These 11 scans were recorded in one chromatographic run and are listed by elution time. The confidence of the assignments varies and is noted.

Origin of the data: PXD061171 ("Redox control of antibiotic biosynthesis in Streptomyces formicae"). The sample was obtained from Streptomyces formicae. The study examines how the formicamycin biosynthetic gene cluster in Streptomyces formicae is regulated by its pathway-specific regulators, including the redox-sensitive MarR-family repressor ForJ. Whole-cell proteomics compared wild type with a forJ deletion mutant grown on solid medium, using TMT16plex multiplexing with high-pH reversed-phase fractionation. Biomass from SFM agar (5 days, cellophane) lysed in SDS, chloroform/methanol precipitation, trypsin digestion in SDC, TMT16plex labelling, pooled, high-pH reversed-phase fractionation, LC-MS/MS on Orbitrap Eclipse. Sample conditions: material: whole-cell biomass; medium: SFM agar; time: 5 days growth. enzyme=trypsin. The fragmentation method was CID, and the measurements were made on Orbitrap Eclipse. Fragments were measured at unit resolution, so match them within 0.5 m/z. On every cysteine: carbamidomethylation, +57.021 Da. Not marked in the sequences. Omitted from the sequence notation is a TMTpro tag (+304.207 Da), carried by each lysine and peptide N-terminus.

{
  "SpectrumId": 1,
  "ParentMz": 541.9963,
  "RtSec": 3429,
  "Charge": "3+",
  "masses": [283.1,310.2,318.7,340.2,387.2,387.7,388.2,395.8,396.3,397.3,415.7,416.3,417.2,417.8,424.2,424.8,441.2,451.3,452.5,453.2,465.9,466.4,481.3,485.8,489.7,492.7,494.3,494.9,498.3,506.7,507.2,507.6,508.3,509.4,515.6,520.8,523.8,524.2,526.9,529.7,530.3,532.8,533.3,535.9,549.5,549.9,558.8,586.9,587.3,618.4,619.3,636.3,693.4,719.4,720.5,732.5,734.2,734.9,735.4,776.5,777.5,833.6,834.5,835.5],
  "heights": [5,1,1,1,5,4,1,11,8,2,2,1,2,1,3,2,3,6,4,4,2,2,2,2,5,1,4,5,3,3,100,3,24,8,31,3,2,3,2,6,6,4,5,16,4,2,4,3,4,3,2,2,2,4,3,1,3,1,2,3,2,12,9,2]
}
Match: TVLTGGPGQGK at M+1 (high)
Taxon: Streptomyces formicae
Assignments:
535.9 → precursor-H2O^3+
833.6 → b6
395.8 → y5^2+
451.3 → y1
719.4 → b4
424.2 → y6^2+
776.5 → b5
693.4 → y4

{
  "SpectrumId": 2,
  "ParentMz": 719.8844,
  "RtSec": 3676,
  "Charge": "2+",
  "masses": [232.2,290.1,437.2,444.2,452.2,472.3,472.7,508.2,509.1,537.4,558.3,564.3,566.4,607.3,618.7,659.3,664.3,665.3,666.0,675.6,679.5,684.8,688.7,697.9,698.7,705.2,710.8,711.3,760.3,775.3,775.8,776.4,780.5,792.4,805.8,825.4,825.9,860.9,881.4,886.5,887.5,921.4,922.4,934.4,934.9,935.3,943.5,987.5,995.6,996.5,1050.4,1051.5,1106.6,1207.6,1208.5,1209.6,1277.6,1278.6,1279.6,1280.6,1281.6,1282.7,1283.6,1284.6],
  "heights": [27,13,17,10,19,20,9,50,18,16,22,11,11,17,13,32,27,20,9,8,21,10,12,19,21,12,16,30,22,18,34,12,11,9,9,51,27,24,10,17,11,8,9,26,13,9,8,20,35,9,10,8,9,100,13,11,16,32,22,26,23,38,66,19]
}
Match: FNITTNPDGR (high)
Taxon: Streptomyces formicae
Assignments:
1207.6 → b8
995.6 → b6
659.3 → y6
232.2 → y2
558.3 → y5
760.3 → y7
679.5 → b3
987.5 → y9
452.2 → b1
437.2 → y8^2+
710.8 → precursor-H2O^2+
1208.5 → b8 13C
780.5 → b4
566.4 → b2
881.4 → b5
444.2 → y4
996.5 → b6 13C

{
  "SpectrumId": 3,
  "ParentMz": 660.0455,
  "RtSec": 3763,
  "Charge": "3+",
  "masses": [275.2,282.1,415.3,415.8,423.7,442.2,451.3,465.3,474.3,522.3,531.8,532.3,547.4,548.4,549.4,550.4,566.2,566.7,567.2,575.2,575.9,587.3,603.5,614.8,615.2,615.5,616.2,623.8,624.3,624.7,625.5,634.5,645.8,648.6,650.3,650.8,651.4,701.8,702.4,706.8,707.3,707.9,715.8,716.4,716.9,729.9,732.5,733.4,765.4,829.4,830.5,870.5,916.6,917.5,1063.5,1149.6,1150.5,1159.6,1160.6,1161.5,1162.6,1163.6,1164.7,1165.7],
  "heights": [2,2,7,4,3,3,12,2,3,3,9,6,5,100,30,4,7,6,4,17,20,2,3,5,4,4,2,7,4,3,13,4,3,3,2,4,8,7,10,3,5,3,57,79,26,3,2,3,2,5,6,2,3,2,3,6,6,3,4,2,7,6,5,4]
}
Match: HYQLTDSPALPK (high)
Taxon: Streptomyces formicae
Assignments:
548.4 → y2
715.8 → b10^2+
549.4 → y2 13C
575.2 → b7^2+
451.3 → y1
531.8 → b6^2+
1149.6 → b7
916.6 → y6
733.4 → b3
442.2 → b1
587.3 → b2-H2O
917.5 → y6 13C
732.5 → y4

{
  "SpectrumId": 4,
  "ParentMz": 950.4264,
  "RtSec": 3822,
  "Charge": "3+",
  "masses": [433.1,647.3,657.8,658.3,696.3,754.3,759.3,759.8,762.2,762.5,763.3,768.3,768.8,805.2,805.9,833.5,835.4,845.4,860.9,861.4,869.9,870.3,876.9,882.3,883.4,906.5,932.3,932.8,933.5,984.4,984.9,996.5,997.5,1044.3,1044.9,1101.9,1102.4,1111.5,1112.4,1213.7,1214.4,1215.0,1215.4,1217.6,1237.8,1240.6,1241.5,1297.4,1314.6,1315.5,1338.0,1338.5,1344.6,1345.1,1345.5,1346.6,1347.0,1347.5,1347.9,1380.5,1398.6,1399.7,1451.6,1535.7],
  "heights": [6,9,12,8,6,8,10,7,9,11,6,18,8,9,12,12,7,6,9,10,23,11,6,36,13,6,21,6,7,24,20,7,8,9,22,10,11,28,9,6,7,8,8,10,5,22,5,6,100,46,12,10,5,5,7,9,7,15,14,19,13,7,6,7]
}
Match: AVGN[Deamidated]DAYDEGTHPGYDWGTYAER (fairly high)
Taxon: Streptomyces formicae
Assignments:
1314.6 → y11
1315.5 → y11 13C
882.3 → y7
1111.5 → b8
984.4 → b16^2+
869.9 → y15^2+
1240.6 → b9
1398.6 → b11
883.4 → y7 13C
657.8 → y11^2+
833.5 → b6
1338.0 → b22^2+
762.5 → b5
1102.4 → y19^2+
1217.6 → y10
1112.4 → b8 13C
1044.3 → y18^2+
647.3 → b4
805.2 → y14^2+
860.9 → y15-H2O^2+
997.5 → y8
996.5 → b7
1535.7 → b12
1399.7 → b11 13C
696.3 → y6
1451.6 → y12
763.3 → b5 13C
845.4 → b14^2+
1241.5 → b9 13C

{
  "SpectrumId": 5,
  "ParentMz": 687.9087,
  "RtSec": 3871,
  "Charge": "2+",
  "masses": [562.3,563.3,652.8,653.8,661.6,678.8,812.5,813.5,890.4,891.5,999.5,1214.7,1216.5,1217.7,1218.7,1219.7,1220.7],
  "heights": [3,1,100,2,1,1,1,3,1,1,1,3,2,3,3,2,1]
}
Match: AADQSLPVLR at M+1 (low)
Assignments:
562.3 → b3
563.3 → b3 13C
890.4 → b6

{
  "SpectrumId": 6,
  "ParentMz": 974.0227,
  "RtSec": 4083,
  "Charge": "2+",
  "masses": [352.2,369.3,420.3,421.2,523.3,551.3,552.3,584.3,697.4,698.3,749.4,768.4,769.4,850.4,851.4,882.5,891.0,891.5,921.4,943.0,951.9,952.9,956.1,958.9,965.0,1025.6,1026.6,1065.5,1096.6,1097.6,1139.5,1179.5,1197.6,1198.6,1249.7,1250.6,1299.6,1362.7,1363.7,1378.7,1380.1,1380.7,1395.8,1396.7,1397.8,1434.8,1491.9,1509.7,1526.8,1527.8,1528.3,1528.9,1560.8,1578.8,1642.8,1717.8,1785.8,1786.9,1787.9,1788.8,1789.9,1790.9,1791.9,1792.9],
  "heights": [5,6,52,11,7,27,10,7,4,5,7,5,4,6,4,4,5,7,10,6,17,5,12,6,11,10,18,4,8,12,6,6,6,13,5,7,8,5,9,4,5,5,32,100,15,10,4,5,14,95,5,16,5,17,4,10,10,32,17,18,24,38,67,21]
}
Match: DMPTTAGSLALAGSPPR at M+1 (high)
Taxon: Streptomyces formicae
Assignments:
420.3 → b1
1395.8 → y15
551.3 → b2
1526.8 → y16
421.2 → b1 13C
1025.6 → y11
552.3 → b2 13C
921.4 → b6
1096.6 → y12
523.3 → a2
584.3 → y6
749.4 → b4
369.3 → y3
850.4 → b5
1197.6 → y13
1560.8 → b14-NH3
352.2 → y3-NH3
768.4 → y8
1249.7 → b10
1362.7 → b11
697.4 → y7
1378.7 → y15-NH3
1065.5 → b8

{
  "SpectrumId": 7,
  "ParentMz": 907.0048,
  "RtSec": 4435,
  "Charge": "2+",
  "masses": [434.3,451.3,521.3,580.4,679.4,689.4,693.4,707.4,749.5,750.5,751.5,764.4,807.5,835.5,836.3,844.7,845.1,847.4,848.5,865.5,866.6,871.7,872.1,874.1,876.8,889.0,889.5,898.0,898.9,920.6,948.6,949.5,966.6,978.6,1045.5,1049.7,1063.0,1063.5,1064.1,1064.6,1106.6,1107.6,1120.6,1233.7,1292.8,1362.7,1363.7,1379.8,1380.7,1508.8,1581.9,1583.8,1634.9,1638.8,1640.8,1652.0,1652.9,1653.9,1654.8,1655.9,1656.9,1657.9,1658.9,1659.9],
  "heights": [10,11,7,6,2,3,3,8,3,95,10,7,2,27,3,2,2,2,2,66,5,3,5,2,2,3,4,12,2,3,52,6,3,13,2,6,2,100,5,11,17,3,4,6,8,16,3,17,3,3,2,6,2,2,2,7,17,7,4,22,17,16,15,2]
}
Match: ESWGAIN[Deamidated]GLEK (high)
Taxon: Streptomyces formicae
Assignments:
1063.5 → b7
750.5 → y4
865.5 → y5
948.6 → b6
835.5 → b5
1106.6 → y8
1379.8 → y10
1362.7 → b10
978.6 → y6
898.0 → precursor-H2O^2+
451.3 → y1
434.3 → b1
751.5 → y4 13C
707.4 → b3
1292.8 → y9
764.4 → b4
521.3 → b2
580.4 → y2
1049.7 → y7
1233.7 → b9
949.5 → b6 13C
866.6 → y5 13C
1120.6 → b8
1380.7 → y10 13C
920.6 → a6
689.4 → b3-H2O
836.3 → b5 13C
1363.7 → b10 13C
1107.6 → y8 13C
693.4 → y3
847.4 → y5-H2O
679.4 → a3
1045.5 → b7-H2O

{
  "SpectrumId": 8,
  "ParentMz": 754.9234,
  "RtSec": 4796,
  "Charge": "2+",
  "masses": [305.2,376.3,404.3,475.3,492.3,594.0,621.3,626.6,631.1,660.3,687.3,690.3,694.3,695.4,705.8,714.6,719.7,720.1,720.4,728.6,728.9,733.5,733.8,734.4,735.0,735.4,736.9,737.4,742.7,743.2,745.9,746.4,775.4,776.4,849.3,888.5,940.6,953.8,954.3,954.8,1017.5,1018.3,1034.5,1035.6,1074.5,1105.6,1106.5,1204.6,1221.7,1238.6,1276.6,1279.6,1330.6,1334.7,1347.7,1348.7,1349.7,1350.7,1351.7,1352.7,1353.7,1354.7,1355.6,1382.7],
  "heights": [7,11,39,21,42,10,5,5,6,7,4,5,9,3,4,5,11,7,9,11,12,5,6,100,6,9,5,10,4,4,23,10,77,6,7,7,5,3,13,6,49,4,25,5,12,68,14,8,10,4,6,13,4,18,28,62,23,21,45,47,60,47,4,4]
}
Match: VAGQDLEGFLR (high)
Taxon: Streptomyces formicae
Assignments:
734.4 → y6
775.4 → b5
1105.6 → y10
1017.5 → b7
492.3 → y4
404.3 → b1
1034.5 → y9
745.9 → precursor-H2O^2+
475.3 → b2
1334.7 → b10
1106.5 → y10 13C
1074.5 → b8
376.3 → a1
1221.7 → b9
1204.6 → b9-NH3
849.3 → y7
888.5 → b6
660.3 → b4
776.4 → b5 13C
621.3 → y5
1035.6 → y9 13C
1018.3 → b7 13C

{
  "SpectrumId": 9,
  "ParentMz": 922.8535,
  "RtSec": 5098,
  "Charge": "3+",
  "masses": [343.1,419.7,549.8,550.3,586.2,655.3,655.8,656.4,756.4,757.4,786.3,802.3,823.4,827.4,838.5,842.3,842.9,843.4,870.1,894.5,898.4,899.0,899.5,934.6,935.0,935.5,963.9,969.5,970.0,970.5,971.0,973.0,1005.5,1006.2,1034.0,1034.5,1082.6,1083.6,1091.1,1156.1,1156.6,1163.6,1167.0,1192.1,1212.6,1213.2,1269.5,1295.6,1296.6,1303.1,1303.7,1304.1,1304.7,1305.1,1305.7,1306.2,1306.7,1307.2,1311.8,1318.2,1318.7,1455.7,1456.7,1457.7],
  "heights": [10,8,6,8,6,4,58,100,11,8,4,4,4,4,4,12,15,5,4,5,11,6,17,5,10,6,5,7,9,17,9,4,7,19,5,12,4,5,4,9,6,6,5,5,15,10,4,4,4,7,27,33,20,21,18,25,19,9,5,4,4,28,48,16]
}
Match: TKPYPDPYLLAAAGIGADPAR at M+1 (high)
Taxon: Streptomyces formicae
Assignments:
655.8 → b6^2+
1455.7 → y15
899.5 → b10^2+
970.5 → b12^2+
1212.6 → b18^2+
842.9 → b9^2+
1034.5 → b14^2+
756.4 → y8
898.4 → y10
343.1 → y3
935.0 → b11^2+
419.7 → b2^2+
969.5 → y11
1005.5 → b13^2+
586.2 → y6
935.5 → b3
549.8 → b4^2+
838.5 → b2
827.4 → y9
1082.6 → y12

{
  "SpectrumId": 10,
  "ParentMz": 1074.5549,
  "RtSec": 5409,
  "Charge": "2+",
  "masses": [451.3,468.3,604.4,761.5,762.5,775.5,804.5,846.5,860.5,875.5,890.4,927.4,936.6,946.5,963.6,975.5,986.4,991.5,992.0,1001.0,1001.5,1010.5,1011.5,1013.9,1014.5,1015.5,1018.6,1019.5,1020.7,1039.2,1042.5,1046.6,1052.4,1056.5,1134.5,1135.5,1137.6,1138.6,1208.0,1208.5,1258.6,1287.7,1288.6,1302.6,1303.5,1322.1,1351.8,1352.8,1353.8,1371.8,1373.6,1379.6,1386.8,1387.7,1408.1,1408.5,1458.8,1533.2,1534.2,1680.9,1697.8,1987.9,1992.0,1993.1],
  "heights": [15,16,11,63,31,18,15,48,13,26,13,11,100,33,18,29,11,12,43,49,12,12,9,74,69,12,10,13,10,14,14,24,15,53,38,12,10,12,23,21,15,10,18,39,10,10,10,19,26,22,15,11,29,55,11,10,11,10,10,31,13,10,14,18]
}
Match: LVEEAPAPFLSDAQVEE (fairly high)
Taxon: Streptomyces formicae
Assignments:
1014.5 → b7
846.5 → b5
1302.6 → y12
1134.5 → y10
1353.8 → b10-H2O
1371.8 → b10
775.5 → b4
1373.6 → y13
1258.6 → b9
1019.5 → y9-H2O
890.4 → y8
1135.5 → y10 13C
1015.5 → b7 13C
1458.8 → b11
1020.7 → y9-H2O 13C
1303.5 → y12 13C

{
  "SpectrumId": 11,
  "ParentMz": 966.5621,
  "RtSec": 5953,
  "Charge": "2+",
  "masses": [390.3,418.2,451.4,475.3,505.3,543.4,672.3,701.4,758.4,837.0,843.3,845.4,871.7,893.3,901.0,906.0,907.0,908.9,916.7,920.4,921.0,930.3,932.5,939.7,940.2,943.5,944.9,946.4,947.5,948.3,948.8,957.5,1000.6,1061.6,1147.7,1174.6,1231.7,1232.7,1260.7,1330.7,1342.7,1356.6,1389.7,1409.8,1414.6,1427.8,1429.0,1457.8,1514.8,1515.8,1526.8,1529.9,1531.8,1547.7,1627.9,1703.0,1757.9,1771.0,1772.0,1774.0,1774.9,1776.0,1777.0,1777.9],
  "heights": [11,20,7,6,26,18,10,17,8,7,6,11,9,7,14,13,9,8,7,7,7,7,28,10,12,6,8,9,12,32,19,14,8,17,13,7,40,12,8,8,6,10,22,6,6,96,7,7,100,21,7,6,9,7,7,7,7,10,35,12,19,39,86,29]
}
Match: LSPVGLEFIESAPLR (high)
Taxon: Streptomyces formicae
Assignments:
1514.8 → y14
1427.8 → y13
1231.7 → y11
932.5 → y8
505.3 → b2
1389.7 → b10
1515.8 → y14 13C
418.2 → b1
543.4 → y5
1061.6 → y9
701.4 → b4
957.5 → precursor-H2O^2+
1147.7 → b8
1232.7 → y11 13C
390.3 → a1
672.3 → y6
871.7 → b6
1260.7 → b9
1330.7 → y12
758.4 → b5
1000.6 → b7
1429.0 → y13 13C
1627.9 → b13-NH3
1757.9 → b14
1174.6 → y10
1529.9 → b12-H2O
1409.8 → y13-H2O